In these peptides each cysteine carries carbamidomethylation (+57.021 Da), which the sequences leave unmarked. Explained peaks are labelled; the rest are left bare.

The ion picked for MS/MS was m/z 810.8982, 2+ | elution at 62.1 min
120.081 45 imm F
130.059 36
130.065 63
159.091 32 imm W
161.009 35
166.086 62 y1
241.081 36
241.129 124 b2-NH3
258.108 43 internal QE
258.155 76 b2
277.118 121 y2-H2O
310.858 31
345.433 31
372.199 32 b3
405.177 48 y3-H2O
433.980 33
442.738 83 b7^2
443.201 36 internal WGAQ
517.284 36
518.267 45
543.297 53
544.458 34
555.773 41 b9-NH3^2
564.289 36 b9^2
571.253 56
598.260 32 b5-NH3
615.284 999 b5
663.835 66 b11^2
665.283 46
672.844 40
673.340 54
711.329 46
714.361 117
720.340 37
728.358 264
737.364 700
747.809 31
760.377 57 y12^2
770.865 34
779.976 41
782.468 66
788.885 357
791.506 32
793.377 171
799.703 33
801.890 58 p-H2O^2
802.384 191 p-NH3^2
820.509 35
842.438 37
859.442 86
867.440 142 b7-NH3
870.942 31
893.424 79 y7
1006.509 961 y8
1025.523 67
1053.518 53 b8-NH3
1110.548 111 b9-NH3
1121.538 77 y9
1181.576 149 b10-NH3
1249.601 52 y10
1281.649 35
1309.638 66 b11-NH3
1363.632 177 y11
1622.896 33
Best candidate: TRNQDIRWGAQEF (99%)
Mass error: +0.9 ppm
Protein match: Eukaryotic translation initiation factor 3 subunit E (LOC113502235, A0A7E5WFR3)
Protein's organism: Trichoplusia ni
Measured neutral mass: 1619.782 Da
Order taken from the database: W8-G9, A10-Q11

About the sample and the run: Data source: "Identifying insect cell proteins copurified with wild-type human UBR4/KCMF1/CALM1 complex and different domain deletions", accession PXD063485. The sample originates from Trichoplusia ni. Sample details: strain: High Five cells; material: purified recombinant human UBR4/KCMF1/CALM1 complex with copurified insect proteins; extract: HisTrap affinity and size-exclusion purification. The proteins underwent trypsin digestion. These are HCD spectra acquired on Orbitrap Exploris 480.